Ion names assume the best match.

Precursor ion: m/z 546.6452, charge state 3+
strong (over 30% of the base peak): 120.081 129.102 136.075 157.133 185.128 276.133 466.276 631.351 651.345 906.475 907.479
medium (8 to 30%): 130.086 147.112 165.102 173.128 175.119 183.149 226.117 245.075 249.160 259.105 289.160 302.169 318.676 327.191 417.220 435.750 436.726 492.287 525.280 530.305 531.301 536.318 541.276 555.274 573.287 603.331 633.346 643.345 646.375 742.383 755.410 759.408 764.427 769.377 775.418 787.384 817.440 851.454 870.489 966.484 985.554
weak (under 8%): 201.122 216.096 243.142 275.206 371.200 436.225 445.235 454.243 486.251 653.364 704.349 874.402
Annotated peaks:
m/z 147.112: y1 +K
m/z 646.375: y6
m/z 775.418: y7 +E
m/z 985.554: y9 +PL
m/z 755.410: y14++
m/z 653.364: b6
m/z 327.191: b6++
m/z 129.102: y1-H2O
m/z 130.086: y1-NH3
m/z 870.489: y8-H2O
m/z 435.750: y8-H2O++
m/z 318.676: b6-NH3++
Best candidate: KGPRVDPLETELGVK
Confidence: 90%
Could also be: none close
Calculated mass: 1636.9148 Da
Error: -0.6 ppm
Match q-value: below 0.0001
From protein: Ubiquitin-protein ligase E3A (UBE3A, Q05086)
Position in protein: 421-435
Protein's organism: Homo sapiens
Likely co-fragmented peptide: AIFQTIQNR/2 at m/z 545.80, with y1 175.119, b2 185.128, y2 289.160, y3 417.220, y4 530.305, y5 631.351, y6 759.408, y7 906.475

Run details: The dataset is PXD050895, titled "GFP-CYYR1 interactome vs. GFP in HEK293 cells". The analysed material came from Homo sapiens. Sample conditions: strain: HEK293; material: cell lysate; extract: GFP-Trap affinity pull-down. Digestion protease: trypsin. Setup: Q Exactive HF-X, HCD.